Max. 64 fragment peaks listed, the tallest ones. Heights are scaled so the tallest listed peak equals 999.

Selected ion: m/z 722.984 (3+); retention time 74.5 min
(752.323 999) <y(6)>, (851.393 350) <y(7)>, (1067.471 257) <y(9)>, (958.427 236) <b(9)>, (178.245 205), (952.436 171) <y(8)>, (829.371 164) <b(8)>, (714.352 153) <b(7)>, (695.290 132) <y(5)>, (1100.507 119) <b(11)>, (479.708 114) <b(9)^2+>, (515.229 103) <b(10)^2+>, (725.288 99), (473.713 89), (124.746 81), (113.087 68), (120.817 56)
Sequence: AGNEKDVDEAADTVGC[+57.0215]C[+57.0215]SLR
Estimated probability: 90%
Runners-up: -
PTMs: carbamidomethylation on C16 and carbamidomethylation on C17 | Elemental formula: C84H139N27O36S2 | Calculated monoisotopic mass: 2165.9317 Da | Intensity explained: 82% | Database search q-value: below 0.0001 | Protein match: DNA topoisomerase 1 (top-1, O17966) | Location: 531-550 | Organism: Caenorhabditis elegans | Precursor neutral mass: 2165.930 Da | Residues whose order the peaks leave open: A1-V7, C16-R20

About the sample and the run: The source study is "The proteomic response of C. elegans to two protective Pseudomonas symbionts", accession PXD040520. Source organism: Caenorhabditis elegans. Experimental condition: material: whole body; genotype: wild type; treatment: Pseudomonas lurida MYb11; time: 12 h post L4 (young adult); medium: peptone-free medium plates. Proteolytic enzyme: trypsin. MS instrument: Orbitrap Fusion Lumos | fragmentation: HCD.